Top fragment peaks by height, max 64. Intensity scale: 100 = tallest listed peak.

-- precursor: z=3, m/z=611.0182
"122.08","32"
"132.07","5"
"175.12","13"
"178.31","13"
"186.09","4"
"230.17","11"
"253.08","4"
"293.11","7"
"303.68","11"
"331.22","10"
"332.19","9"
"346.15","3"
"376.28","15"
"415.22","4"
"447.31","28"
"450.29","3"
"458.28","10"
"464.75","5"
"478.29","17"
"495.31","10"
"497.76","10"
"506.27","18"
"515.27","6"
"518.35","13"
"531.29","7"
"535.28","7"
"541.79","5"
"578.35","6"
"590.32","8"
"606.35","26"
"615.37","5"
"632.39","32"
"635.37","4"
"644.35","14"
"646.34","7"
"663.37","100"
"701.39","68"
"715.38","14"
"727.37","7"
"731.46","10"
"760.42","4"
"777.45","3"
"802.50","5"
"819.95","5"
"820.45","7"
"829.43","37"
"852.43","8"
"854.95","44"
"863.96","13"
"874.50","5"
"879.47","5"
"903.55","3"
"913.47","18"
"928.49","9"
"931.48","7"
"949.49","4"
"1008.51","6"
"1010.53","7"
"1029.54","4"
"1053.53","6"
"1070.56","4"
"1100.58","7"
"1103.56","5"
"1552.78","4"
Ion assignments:
ion	m/z
intact tag	230.17
y1	376.28
y2	447.31
b2	458.28
y3	518.35
y4-NH3	615.37
y4	632.39
b4	644.35
b5	715.38
y5	731.46
y6	802.50
b6	829.43
y7	903.55
b7	928.49
b8	1029.54
b9	1100.58
Candidates, best first:
1. (+229.16)-IN(+0.98)GEANVTAVNAAK(+229.16) 0.98
Molecular formula: C73[13C]8H137N19[15N]2O26; Theoretical neutral mass: 1830.0253 Da; Precursor error: +4.1 ppm; Intensity explained: 27%; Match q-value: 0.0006

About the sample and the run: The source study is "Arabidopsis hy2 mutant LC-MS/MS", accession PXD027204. This one is from Arabidopsis thaliana. Sample details: strain: Col-4; material: seedlings; genotype: wild type; medium: half-strength Murashige and Skoog, 1% sucrose, agar; fraction: 5. Proteolysis: trypsin. Fragment spectra were generated by HCD and measured on Orbitrap Fusion Lumos.